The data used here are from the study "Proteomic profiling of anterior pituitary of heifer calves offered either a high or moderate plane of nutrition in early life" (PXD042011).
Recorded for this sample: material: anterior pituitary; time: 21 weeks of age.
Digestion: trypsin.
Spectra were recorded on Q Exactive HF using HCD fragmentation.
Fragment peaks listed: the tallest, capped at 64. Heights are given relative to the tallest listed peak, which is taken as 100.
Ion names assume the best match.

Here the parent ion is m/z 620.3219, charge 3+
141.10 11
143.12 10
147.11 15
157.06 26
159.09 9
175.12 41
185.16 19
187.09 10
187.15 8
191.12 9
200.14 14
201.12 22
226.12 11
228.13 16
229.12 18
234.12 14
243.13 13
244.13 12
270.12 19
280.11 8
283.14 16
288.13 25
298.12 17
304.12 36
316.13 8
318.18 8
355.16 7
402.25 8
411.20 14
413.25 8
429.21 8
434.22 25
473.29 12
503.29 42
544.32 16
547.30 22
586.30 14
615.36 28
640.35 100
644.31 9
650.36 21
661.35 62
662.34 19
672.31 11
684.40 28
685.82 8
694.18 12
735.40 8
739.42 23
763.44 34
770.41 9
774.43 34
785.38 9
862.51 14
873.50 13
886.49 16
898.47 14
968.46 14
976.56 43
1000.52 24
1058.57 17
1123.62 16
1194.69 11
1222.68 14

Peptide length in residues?
It has 15 residues.

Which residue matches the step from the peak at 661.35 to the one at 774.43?
Peak-to-peak difference 113.08; matches leucine or isoleucine (L/I), residue mass 113.08.

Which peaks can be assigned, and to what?
immonium W 159.09; y(1) 175.12; a(2) 288.13; b(2)-H2O 298.12; b(2) 316.13; b(3)-H2O 411.20; b(3) 429.21; y(3) 434.22; y(4) 547.30; y(5)-NH3 644.31; y(5) 661.35; y(6) 774.43; y(7) 873.50; y(9) 1058.57

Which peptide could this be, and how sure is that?
EWLEDKGQVLNIQMR
Conf.: very high, 99%

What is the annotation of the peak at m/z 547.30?
m/z 547.30: y(4), the last 4 residues (IQMR), charge 1+.